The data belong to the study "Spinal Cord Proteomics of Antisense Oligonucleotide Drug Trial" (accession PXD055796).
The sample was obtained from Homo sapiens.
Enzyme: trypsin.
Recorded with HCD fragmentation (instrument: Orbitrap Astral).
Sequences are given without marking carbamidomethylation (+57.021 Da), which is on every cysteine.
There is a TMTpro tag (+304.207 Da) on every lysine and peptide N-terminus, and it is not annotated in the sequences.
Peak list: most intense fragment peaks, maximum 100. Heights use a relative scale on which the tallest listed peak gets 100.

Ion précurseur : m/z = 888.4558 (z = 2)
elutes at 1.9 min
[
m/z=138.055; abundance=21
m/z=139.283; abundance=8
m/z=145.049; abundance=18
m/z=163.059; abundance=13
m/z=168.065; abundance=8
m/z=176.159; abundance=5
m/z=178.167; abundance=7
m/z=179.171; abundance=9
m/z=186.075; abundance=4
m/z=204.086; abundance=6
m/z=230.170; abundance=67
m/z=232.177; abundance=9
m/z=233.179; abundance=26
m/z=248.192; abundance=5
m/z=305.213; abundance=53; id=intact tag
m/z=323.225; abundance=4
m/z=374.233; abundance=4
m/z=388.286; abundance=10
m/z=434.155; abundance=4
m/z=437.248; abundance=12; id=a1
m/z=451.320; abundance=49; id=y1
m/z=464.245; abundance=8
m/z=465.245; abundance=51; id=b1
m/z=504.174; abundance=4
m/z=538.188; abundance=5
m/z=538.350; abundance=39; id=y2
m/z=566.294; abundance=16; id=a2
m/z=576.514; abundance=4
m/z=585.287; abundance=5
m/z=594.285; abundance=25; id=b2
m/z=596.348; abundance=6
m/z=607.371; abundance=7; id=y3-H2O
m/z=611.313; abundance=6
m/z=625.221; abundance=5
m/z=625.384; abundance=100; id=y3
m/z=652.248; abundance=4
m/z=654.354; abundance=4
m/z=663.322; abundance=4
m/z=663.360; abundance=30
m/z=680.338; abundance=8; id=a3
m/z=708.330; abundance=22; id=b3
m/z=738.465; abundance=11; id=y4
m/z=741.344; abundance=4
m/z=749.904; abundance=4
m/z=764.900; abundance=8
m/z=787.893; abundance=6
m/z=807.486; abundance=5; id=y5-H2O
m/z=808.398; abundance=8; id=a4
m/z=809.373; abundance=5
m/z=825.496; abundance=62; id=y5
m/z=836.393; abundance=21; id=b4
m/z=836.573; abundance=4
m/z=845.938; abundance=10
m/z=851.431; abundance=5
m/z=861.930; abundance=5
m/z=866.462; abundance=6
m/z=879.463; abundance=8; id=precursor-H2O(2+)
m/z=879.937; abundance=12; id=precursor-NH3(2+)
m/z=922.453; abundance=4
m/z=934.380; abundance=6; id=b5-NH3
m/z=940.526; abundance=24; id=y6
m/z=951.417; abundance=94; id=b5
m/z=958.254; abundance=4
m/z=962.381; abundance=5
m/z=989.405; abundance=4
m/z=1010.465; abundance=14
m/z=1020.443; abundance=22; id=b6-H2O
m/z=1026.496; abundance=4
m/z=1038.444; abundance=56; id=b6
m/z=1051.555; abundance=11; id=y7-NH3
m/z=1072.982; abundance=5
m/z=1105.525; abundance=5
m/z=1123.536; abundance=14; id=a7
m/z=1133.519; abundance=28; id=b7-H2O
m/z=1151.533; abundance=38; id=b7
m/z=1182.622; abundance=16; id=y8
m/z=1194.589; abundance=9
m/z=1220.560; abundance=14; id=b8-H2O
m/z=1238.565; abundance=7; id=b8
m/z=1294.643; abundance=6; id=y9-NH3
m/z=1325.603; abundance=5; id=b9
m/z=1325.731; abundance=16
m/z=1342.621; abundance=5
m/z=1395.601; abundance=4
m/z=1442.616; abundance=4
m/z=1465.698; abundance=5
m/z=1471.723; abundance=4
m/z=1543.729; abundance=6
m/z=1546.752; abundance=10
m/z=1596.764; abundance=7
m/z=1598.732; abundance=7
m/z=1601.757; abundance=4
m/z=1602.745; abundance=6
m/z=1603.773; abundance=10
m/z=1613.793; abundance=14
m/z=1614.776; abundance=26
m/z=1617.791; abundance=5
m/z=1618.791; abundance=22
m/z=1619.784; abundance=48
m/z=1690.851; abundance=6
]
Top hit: CENQDSISSK (99%)
Modified residues: only the fixed ones; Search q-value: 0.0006; Protein match: Albumin (ALB, P02768); Location: 289-298; Cleavage: one end was not made by the enzyme